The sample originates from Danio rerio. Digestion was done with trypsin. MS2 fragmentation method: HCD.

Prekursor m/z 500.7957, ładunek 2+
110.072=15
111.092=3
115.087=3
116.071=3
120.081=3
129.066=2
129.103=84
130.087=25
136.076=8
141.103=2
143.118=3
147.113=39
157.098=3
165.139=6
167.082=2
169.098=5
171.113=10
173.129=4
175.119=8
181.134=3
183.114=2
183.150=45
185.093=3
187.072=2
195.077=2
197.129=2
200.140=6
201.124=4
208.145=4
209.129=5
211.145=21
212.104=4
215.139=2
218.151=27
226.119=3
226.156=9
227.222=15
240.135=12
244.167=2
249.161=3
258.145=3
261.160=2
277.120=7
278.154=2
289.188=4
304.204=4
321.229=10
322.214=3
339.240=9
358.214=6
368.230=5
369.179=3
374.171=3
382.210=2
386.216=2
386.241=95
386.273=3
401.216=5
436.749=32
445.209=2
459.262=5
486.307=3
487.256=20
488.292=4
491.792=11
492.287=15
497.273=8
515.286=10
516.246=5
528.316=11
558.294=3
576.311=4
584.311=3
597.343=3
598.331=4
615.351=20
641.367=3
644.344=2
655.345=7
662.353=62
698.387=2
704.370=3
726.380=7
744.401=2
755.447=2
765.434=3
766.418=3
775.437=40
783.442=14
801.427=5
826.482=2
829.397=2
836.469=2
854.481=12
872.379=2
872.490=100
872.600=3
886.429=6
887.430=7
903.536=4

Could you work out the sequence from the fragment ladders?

Precursor m/z = 500.7957, charge = 2+, neutral mass = 999.577 Da.

y-ion series, C-terminus onward, starting at 19.018 (water plus a proton):
y1 147.113: +128.095 = K
y2 218.151: +71.038 = A
y3 289.188: +71.037 = A
y4 386.241: +97.053 = P
y5 515.286: +129.045 = E
y6 662.353: +147.067 = F
y7 775.437: +113.084 = L/I
y8 872.490: +97.053 = P
From the final y ion to the full peptide (MH+): 128.09 = K

The b ladder begins at 1.007 (a proton) and is read from the N-terminus:
b2 226.156: +225.149 = possibly K + P
b3 339.240: +113.084 = L/I
b4 486.307: +147.067 = F
b5 615.351: +129.044 = E
b7 783.442: +168.091 = possibly A + P
b8 854.481: +71.039 = A
Delta (MH+ - H2O - last b): 128.09 = K

Calculated mass 999.575 Da; matched peptide KPIFEPAAK. The mass differences alone cannot distinguish L from I.

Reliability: high
Peak identities: 872.490 is y8+, 386.241 is y4+, 129.103 is y1-H2O+, 662.353 is y6+, 183.150 is int. PI-CO, 775.437 is y7+, 147.113 is y1+, 436.749 is y8++, 218.151 is y2+, 130.087 is y1-NH3+, 211.145 is int. PI, 615.351 is b5+, 487.256 is int. PIFE, 492.287 is p-NH3++, 783.442 is b7+, 854.481 is b8+, 240.135 is int. PAA, 491.792 is p-H2O++, 321.229 is b3-H2O+, 515.286 is y5+, 226.156 is b2+, 339.240 is b3+, 497.273 is y5-H2O+, 277.120 is int. FE, 655.345 is int. PIFEPA, 358.214 is int. PIF, 200.140 is y2-H2O+, 368.230 is y4-H2O+, 209.129 is b2-NH3+, 169.098 is int. PA, 289.188 is y3+, 598.331 is b5-NH3+, 208.145 is b2-H2O+, 201.124 is y2-NH3+, 258.145 is y5++, 322.214 is b3-NH3+, 486.307 is b4+, 120.081 is imm. F, 374.171 is int. FEP, 369.179 is int. EPAA, 597.343 is b5-H2O+, 765.434 is b7-H2O+, 584.311 is int. PIFEP, 766.418 is b7-NH3+, 141.103 is int. PA-CO, 644.344 is y6-H2O+, 445.209 is int. FEPA, 826.482 is a8+, 836.469 is b8-H2O+, 261.160 is int. IF, 755.447 is a7+